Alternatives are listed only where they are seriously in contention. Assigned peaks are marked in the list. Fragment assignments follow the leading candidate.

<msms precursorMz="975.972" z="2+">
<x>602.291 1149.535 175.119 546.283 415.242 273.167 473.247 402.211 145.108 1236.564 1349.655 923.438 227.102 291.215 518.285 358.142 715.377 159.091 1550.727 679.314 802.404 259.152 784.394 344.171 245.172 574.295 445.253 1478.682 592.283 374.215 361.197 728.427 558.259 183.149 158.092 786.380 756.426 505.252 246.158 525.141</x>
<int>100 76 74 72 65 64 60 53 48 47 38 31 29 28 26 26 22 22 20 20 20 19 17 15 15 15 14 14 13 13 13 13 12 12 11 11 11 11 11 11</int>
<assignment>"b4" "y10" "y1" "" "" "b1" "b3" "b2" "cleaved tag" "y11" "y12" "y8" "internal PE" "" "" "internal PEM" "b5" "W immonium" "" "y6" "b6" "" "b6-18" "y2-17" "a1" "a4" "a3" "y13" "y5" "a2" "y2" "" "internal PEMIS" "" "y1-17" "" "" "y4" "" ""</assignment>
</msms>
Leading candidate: (+144.10)-QEAELSPEMISSGSWR
Probability correct: 0.99
Could also be: none
Modifications: an iTRAQ 4-plex tag on the N-terminus; Monoisotopic mass: 1949.9275 Da; Backbone bonds with an ion: 12 of 15; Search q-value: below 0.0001; Source protein: Phenylalanine--tRNA ligase alpha subunit (Farsa, Q8C0C7); Protein's organism: Mus musculus; Observed mass: 1949.929 Da; Stretches of unproven order: P7-E8, M9-I10, G13-S14

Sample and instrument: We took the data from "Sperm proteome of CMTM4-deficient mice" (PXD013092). The specimen is from Mus musculus. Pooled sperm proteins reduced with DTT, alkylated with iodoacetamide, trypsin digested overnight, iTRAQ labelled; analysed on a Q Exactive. Sample details: material: sperm; itraq mix: Cmtm4 knockout and wild type. The protein sample was treated with trypsin for digestion. Instrument | Q Exactive.